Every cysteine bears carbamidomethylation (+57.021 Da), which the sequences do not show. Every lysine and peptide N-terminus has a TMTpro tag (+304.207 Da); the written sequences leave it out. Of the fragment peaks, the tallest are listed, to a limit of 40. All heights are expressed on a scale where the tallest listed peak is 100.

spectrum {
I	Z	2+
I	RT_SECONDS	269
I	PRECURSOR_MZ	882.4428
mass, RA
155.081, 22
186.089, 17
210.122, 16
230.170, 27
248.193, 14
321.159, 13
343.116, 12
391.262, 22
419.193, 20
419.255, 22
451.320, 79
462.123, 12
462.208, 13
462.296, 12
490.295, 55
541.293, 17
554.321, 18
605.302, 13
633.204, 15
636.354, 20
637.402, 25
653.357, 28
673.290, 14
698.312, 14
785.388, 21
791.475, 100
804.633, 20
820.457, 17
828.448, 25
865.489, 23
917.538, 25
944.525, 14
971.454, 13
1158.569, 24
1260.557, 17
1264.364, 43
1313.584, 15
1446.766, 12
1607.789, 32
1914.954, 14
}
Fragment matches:
391.262: a1
419.255: b1
451.320: y1
462.296: a2
490.295: b2
637.402: y2
653.357: b3
791.475: y4
1313.584: b8
ID: NAYCCPGWK (prob. 0.99)
Modified residues: only the fixed ones; Matched intensity: 38%; Backbone bonds with an ion: 6 of 8; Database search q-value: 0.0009; Organism: Homo sapiens; Precursor neutral mass: 1762.871 Da; Peptide ends: one end was not made by the enzyme; Order not shown by the fragments: P6-G7

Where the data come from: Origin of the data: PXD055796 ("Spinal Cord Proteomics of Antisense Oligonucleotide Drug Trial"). Sample from Homo sapiens. Sample conditions: run type: fraction series; material: spinal cord tissue; extract: high-pH reversed-phase peptide fraction; fraction: 05. Proteins were digested with trypsin. Data were collected with HCD fragmentation on Orbitrap Astral.